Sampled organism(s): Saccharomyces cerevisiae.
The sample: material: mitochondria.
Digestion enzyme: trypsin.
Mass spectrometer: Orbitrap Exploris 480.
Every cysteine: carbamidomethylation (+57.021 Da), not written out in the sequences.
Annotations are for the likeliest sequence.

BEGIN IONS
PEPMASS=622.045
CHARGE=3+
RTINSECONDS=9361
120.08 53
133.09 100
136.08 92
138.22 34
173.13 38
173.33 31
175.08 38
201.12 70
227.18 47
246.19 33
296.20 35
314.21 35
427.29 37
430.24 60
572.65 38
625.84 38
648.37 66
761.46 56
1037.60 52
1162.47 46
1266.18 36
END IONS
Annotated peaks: y(2) +VK at 246.19; y(5) +SIW[Oxidation] at 648.37; y(6) +L at 761.46; y(8) +YL at 1037.60; b(2) +TV at 201.12; b(3) +I at 314.21; b(4) +I at 427.29; a(2) at 173.13; int II at 227.18; imm Y at 136.08
Top hit: TVIILSSLYLLSIW[Oxidation]VK (tentative, 40%)
Precursor neutral mass: 1863.113 Da